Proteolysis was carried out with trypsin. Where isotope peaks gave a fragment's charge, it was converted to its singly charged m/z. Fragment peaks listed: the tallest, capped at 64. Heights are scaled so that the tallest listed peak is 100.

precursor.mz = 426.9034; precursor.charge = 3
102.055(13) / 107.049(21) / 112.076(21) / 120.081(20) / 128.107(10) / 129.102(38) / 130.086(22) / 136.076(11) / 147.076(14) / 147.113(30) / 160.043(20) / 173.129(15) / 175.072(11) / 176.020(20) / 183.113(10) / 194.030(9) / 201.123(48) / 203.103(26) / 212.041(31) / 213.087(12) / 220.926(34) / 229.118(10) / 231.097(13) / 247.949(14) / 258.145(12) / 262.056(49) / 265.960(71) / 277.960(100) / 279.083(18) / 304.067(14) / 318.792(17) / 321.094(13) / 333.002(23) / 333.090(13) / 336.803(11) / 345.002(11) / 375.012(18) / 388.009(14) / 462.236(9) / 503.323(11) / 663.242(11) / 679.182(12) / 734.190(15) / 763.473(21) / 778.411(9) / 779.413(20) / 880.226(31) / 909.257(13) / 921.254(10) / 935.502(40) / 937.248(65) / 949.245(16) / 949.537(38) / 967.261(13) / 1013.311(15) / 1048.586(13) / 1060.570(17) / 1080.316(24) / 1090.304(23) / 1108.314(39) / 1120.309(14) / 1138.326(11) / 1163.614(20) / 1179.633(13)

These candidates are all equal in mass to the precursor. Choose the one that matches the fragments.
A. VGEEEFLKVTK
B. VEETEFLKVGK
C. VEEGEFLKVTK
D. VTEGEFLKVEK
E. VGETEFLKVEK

Final answer: D, VTEGEFLKVEK. Matched b and y ions stand at 2 for A, 3 for B, 3 for C, 6 for D and 4 for E.

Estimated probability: 0.99
What each peak is: imm E 102.055 | imm F 120.081 | y1-H2O 129.102 | y1-NH3 130.086 | y1 147.113 | a2 173.129 | b2-H2O 183.113 | b2 201.123 | y2-H2O 258.145 | y4 503.323 | y6 763.473 | y8 949.537 | y9-H2O 1060.570 | y10 1179.633